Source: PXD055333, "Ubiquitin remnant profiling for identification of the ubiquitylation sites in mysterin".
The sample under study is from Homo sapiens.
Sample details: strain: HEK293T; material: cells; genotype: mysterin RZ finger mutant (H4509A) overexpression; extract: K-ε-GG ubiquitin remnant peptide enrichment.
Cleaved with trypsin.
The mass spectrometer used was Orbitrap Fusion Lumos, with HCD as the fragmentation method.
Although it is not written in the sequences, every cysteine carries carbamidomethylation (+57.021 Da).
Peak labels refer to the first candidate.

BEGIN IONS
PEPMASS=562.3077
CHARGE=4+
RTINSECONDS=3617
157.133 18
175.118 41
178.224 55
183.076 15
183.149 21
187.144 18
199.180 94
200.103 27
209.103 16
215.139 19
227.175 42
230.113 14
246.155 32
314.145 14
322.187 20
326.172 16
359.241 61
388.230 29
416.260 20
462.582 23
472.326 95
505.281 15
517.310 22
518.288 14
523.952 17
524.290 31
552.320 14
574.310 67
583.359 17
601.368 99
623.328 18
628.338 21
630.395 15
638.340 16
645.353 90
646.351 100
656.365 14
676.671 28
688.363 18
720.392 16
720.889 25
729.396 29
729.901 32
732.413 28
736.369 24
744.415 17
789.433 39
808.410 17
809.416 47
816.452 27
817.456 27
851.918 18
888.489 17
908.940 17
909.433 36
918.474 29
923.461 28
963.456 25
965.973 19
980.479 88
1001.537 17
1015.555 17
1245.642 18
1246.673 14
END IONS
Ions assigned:
157.133  a2
175.118  y1
246.155  y2
322.187  b3
359.241  y3
472.326  y4
583.359  y5-H2O
601.368  y5
656.365  b11-NH3^2
720.392  b12-H2O^2
720.889  b12-NH3^2
729.396  b12^2
729.901  b12^2 13C
732.413  y6
789.433  y7
918.474  y8
Interpretation: LAHALLHTQTK[GG]EGMELLAR (very high, 99%)
Chemical formula: C97H164N30O29S
Monoisotopic mass: 2245.2001 Da
Precursor error: +0.7 ppm
Intensity explained: 30%
Bonds covered: 9 of 18
Neutral mass: 2245.202 Da
Order taken from the database: L1-H3, A4-K11